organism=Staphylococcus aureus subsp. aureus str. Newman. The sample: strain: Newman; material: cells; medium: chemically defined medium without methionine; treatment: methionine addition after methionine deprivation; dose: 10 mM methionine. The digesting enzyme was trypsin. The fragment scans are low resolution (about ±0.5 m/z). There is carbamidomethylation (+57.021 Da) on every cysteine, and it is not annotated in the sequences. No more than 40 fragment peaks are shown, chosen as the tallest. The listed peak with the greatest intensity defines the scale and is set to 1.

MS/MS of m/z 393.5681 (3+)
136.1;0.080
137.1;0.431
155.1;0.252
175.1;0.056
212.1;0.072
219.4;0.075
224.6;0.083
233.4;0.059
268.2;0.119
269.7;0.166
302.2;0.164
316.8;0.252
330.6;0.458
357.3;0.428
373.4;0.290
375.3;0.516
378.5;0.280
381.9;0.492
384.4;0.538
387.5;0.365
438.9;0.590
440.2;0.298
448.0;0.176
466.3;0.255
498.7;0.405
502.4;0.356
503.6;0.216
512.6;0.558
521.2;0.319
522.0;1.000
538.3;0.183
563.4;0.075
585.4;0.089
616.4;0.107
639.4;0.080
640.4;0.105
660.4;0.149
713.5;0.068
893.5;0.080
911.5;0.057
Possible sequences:
1. R[Label:13C(6)15N(4)]K[Label:13C(6)15N(2)]YPNISFK[Label:13C(6)15N(2)] | 0.98
Formula: C36[13C]18H85N7[15N]8O13
Error: +0.6 ppm
Share of listed intensity explained: 34%
Cleavages seen: 6 of 8
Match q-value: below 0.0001
From protein: Disulfide oxidoreductase (NWMN_0808, A0A0H3KBR1)
Residues: 42-50
Species: Staphylococcus aureus
Observed mass: 1177.682 Da
Order taken from the database: R1-K2, I6-S7
Interpreted peaks: y1+ at 155.1 | y2+ at 302.2 | y4+ at 502.4 | y5+ at 616.4 | y6+ at 713.5 | y6++ at 357.3 | y7++ at 438.9 | b3+ at 466.3 | b4+ at 563.4 | b8++ at 512.6 | y1-H2O+ at 137.1 | b5-NH3+ at 660.4 | imm. Y at 136.1